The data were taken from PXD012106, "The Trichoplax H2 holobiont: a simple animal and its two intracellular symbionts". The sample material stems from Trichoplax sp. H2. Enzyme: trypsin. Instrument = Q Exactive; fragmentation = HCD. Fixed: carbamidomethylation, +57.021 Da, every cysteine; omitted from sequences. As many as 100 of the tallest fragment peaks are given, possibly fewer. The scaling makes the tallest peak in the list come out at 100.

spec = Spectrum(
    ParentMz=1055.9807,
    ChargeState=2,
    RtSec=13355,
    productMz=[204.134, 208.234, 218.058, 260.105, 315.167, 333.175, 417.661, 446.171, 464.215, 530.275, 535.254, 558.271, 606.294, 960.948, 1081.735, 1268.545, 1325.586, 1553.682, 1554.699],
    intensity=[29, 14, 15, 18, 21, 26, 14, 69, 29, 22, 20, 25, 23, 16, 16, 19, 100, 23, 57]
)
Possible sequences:
  GAVCGIDLGTTNSCVAAMEGK (90%)
Mods: only the fixed ones | Molecular formula: C84H143N25O32S3 | Matched intensity: 79% | Backbone bonds with an ion: 8 of 20 | Source protein: Uncharacterized protein (TRIADDRAFT_64372, B3SBY2) | Location: 11-31
Annotated peaks:
204.134,y2
333.175,y3
464.215,y4
535.254,y5
606.294,y6
1268.545,y12
1325.586,y13
1553.682,y15
558.271,b6
315.167,y3-H2O
530.275,a6
218.058,int(CG)
260.105,int(VC)
446.171,int(CGID)